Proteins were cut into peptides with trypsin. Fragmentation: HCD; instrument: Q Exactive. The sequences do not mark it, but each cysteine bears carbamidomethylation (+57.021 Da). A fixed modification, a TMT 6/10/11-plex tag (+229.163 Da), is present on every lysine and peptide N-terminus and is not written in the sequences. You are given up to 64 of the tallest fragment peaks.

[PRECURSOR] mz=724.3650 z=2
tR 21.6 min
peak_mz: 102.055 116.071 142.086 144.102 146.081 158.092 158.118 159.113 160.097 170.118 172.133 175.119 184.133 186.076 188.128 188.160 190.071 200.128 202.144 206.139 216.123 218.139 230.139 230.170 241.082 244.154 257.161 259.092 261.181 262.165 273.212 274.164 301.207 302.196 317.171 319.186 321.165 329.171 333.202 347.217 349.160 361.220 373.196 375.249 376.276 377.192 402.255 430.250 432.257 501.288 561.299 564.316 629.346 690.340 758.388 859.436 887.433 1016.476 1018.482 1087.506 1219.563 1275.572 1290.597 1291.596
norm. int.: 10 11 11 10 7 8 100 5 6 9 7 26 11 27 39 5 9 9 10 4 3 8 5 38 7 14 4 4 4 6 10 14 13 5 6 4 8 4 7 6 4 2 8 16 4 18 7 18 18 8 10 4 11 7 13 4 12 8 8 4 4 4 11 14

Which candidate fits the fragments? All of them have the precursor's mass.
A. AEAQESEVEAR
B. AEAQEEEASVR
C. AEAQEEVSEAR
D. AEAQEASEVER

B, peptide AEAQEEEASVR. Matched b and y ions stand at 8 for A, 14 for B, 10 for C and 8 for D.

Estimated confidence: 0.99
Explained peaks: imm. E (102.06); y1-NH3 (158.09); y1 (175.12); cleaved tag (230.17); y2-NH3 (257.16); a1 (273.21); b1 (301.21); y3 (361.22); a2 (402.26); b2 (430.25); y4 (432.26); b3 (501.29); y5 (561.30); b4 (629.35); y6 (690.34); b5 (758.39); a6 (859.44); b6 (887.43); b7 (1016.48); y9 (1018.48); b8 (1087.51)